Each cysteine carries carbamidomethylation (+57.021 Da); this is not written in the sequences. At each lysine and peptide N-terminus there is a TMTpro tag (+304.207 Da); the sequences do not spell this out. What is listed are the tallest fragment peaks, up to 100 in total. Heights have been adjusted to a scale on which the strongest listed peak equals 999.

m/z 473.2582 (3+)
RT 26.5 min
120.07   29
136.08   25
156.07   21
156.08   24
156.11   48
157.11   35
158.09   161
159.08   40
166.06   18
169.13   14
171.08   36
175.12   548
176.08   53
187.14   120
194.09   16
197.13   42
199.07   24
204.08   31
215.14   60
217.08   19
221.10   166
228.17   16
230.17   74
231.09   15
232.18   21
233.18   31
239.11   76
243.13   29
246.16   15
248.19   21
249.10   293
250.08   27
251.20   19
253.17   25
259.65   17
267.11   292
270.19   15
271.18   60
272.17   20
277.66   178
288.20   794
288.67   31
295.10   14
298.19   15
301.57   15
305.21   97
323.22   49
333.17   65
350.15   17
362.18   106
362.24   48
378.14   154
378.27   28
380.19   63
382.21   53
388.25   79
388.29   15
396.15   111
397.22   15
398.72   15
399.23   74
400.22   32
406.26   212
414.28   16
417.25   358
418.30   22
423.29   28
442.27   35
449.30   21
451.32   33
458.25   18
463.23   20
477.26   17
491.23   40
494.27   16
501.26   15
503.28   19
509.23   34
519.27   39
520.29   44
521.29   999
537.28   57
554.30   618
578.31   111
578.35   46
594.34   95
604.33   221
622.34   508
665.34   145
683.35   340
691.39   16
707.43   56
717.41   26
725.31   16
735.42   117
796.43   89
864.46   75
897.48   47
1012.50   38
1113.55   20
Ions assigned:
| m/z | ion |
|---|---|
| 175.12 | y1 |
| 288.20 | y2 |
| 417.25 | y3 |
| 554.30 | y4 |
| 277.66 | y4²⁺ |
| 683.35 | y5 |
| 796.43 | y6 |
| 398.72 | y6²⁺ |
| 897.48 | y7 |
| 1012.50 | y8 |
| 406.26 | b1 |
| 521.29 | b2 |
| 622.34 | b3 |
| 735.42 | b4 |
| 864.46 | b5 |
| 501.26 | b6²⁺ |
| 157.11 | y1-H2O |
| 158.09 | y1-NH3 |
| 270.19 | y2-H2O |
| 271.18 | y2-NH3 |
| 399.23 | y3-H2O |
| 400.22 | y3-NH3 |
| 537.28 | y4-NH3 |
| 665.34 | y5-H2O |
| 333.17 | y5-H2O²⁺ |
| 503.28 | b2-H2O |
| 604.33 | b3-H2O |
| 717.41 | b4-H2O |
| 378.27 | a1 |
| 594.34 | a3 |
| 707.43 | a4 |
| 187.14 | int TL-CO |
| 197.13 | int TL-H2O |
| 199.07 | int DT-H2O |
| 215.14 | int TL |
| 217.08 | int DT |
| 239.11 | int EH-CO |
| 243.13 | int LE |
| 249.10 | int EH-H2O |
| 267.11 | int EH |
| 362.18 | int LEH-H2O |
| 378.14 | int EHE-H2O |
| 380.19 | int LEH |
| 396.15 | int EHE |
| 509.23 | int LEHE |
| 305.21 | cleaved tag |
Plausible peptides:
1) TDTLEHELR (prob. 99%)
PTMs: only the fixed ones | Elemental formula: C54[13C]7H101N15[15N]2O21 | Precursor mass error: -0.4 ppm | Intensity explained: 81% | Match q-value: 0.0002 | Precursor neutral mass: 1416.753 Da

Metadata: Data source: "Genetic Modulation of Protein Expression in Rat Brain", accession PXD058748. Sample organism: Rattus norvegicus. Enzymatic digestion was performed using trypsin. These are HCD spectra acquired on Orbitrap Fusion.